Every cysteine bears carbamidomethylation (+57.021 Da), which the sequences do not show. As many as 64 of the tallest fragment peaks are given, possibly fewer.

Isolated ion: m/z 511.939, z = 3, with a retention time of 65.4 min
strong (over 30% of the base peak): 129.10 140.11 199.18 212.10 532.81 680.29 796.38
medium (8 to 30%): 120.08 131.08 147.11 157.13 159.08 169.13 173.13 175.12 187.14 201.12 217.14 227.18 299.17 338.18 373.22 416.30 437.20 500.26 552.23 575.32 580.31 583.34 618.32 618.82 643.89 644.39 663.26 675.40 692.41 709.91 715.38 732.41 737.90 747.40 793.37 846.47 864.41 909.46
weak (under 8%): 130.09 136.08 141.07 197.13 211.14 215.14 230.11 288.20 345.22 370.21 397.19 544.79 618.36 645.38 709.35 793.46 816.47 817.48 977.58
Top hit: NK[+56.0262]FNQVESDKLR (toss-up, 40%)
Labelled peaks: immonium F 120.08; y1 175.12; y2 288.20; b2 299.17; y3 416.30; y9^2 544.79; y10^2 618.32; y5 618.36; y10^2 iso1 618.82; y6 747.40; y7 846.47

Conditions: Species in the dataset: Escherichia coli and Homo sapiens. Sample details: strain: A549; material: cells; treatment: no fixation; dose: 1 mM labeling reagent; time: 30 min labeling; medium: Ham's F-12K with 10% FBS. Peptides were generated by digestion with trypsin. Mass spectrometer: Orbitrap Eclipse. Fragmentation method: HCD.